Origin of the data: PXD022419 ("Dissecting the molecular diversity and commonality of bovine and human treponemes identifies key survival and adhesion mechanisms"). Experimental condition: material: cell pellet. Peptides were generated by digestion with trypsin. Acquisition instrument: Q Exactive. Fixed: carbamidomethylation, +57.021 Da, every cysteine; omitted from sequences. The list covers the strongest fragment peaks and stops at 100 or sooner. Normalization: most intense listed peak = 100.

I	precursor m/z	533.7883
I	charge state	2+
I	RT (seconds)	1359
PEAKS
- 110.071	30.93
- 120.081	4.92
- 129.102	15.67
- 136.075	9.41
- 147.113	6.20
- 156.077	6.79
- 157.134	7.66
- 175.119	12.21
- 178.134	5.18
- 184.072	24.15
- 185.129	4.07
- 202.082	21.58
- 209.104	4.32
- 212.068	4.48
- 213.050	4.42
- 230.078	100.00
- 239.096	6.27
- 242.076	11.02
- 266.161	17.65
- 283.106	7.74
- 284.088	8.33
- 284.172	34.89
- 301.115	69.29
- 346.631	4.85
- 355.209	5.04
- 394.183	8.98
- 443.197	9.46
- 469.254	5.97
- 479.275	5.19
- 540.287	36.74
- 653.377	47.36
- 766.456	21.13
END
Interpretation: NDALLANAHK, near certain
Modifications: none
Chemical formula: C45H75N15O15
Monoisotopic mass: 1065.5567 Da
Share of listed intensity explained: 82%
Bond coverage: 8 of 9
Neutral mass: 1065.562 Da
Explained peaks: 110.071: immonium H; 129.102: y(1)-H2O; 147.113: y(1); 157.134: int AL-CO; 185.129: int AL; 202.082: a(2); 209.104: int AH; 212.068: b(2)-H2O; 213.050: b(2)-NH3; 230.078: b(2); 266.161: y(2)-H2O; 283.106: b(3)-H2O; 284.088: b(3)-NH3; 284.172: y(2); 301.115: b(3); 355.209: y(3); 394.183: int ANAH; 469.254: y(4); 540.287: y(5); 653.377: y(6); 766.456: y(7)